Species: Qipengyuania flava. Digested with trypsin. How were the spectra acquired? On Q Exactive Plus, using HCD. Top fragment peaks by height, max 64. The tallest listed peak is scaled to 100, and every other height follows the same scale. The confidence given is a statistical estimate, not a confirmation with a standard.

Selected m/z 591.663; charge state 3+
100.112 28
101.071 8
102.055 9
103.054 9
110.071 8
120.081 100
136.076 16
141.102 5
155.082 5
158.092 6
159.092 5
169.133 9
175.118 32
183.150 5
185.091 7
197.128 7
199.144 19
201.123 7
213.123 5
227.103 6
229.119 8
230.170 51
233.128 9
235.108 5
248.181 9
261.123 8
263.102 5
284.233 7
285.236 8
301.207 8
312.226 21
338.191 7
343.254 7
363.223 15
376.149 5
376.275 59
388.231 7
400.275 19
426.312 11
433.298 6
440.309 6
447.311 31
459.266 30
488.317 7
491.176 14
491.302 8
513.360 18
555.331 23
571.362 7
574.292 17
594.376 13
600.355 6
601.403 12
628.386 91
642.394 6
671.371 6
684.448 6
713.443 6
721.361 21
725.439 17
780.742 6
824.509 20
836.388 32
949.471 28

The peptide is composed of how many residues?
It contains 15 residues.

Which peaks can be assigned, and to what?
y1 (175.118), y4 (388.231), y5 (459.266), y6 (574.292), y7 (721.361), y8 (836.388), y9 (949.471), b1 (301.207), b2 (400.275), b3 (513.360), b4 (628.386), b5 (725.439), b6 (824.509), y1-NH3 (158.092), int. PV-CO (169.133), int. PV (197.128), int. ID-CO (201.123), int. ID (229.119), int. DF-CO (235.108), int. DF (263.102), imm(F) (120.081), intact tag (230.170)

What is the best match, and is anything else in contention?
(+229.16)-AVIDPVLDFDAAAAR
Confidence: firm

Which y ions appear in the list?
y1, y4, y5, y6, y7, y8 and y9.

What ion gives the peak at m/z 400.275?
At m/z 400.275 the ion is b2, which denotes the first 2 residues (AV), charge 1+.

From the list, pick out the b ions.
b1, b2, b3, b4, b5 and b6.

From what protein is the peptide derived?
MBL fold metallo-hydrolase (D0Y83_08980, A0A222EUX0), residues 29 to 43.